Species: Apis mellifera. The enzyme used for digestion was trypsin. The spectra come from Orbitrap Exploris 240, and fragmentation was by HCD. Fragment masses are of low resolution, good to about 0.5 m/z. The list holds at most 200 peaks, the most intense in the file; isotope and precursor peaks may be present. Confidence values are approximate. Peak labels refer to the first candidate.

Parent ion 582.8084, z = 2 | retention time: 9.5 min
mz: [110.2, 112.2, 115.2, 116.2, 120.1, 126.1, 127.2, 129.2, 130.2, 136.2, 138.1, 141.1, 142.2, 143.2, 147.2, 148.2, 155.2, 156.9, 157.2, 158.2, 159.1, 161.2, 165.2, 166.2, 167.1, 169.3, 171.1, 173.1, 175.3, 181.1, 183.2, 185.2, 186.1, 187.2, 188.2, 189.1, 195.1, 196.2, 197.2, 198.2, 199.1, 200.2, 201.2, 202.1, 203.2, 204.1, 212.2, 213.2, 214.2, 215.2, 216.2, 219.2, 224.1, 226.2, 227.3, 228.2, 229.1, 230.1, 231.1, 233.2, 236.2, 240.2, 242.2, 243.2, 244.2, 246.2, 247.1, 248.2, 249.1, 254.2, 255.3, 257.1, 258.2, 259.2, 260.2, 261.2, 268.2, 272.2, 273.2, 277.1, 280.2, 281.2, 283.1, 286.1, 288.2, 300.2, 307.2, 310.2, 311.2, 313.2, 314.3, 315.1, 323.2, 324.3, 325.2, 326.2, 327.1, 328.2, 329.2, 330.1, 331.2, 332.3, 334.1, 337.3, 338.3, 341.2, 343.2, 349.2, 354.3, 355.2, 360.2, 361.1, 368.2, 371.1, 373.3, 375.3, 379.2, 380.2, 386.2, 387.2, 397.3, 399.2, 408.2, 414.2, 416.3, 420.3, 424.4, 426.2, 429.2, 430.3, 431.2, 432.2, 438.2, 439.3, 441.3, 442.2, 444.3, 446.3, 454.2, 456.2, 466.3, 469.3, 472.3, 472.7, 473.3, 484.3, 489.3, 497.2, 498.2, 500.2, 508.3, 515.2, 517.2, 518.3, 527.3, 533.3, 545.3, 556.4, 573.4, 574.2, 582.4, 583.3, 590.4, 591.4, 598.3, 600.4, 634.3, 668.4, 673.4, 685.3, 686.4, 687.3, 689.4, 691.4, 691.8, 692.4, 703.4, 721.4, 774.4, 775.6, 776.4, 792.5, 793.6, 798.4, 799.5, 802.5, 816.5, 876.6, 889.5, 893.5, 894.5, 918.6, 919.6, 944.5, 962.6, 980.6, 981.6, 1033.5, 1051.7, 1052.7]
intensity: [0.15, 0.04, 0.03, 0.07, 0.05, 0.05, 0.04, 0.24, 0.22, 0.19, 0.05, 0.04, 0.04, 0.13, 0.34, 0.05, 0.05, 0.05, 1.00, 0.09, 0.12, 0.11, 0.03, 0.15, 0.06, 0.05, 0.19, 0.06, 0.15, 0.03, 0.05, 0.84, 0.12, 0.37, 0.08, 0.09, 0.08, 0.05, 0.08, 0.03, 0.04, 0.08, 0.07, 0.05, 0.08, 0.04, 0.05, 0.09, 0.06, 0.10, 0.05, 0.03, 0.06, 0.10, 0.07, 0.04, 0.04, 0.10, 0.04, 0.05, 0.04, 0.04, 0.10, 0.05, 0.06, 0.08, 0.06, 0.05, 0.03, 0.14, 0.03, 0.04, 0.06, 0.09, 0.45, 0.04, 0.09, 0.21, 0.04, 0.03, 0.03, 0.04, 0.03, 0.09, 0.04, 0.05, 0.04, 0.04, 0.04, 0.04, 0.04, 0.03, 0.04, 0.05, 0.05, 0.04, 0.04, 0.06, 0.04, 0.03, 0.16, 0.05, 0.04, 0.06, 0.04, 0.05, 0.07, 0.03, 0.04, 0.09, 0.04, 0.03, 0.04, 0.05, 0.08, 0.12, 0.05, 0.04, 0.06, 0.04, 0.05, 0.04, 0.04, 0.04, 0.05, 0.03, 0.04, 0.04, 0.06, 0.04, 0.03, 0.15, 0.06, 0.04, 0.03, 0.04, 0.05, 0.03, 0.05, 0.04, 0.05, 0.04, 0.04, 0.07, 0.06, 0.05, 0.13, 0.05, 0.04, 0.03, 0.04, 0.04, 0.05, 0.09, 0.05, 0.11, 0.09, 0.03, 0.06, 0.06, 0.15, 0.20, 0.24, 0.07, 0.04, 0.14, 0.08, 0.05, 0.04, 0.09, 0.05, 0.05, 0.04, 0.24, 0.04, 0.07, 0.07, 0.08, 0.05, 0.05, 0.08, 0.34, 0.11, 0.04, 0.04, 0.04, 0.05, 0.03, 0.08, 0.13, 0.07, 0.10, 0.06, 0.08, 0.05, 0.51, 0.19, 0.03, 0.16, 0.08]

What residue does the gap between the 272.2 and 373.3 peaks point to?
Observed 101.1, residue mass 101.0, matched to threonine (T).

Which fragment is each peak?
| m/z | ion |
|---|---|
| 147.2 | y1 +K |
| 260.2 | y2 +I |
| 375.3 | y3 +D |
| 489.3 | y4 +N |
| 590.4 | y5 +T |
| 691.4 | y6 +T |
| 792.5 | y7 +T |
| 893.5 | y8 +T |
| 980.6 | y9 +S |
| 1051.7 | y10 +A |
| 185.2 | b2 +LA |
| 272.2 | b3 +S |
| 373.3 | b4 +T |
| 129.2 | y1-H2O |
| 673.4 | y6-H2O |
| 962.6 | y9-H2O |
| 254.2 | b3-H2O |
| 355.2 | b4-H2O |
| 157.2 | a2 |
| 591.4 | y5 13C |
| 793.6 | y7 13C |
| 894.5 | y8 13C |
| 981.6 | y9 13C |
| 1052.7 | y10 13C |

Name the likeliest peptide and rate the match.
LASTTTTNDIK, firm, 99%

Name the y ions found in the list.
y1, y2, y3, y4, y5, y6, y7, y8, y9 and y10.

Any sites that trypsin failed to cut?
Count: 0.

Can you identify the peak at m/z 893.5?
The ion y8 gives the peak at m/z 893.5; it corresponds to the last 8 residues (TTTTNDIK), charge 1+.

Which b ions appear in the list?
b2, b3 and b4.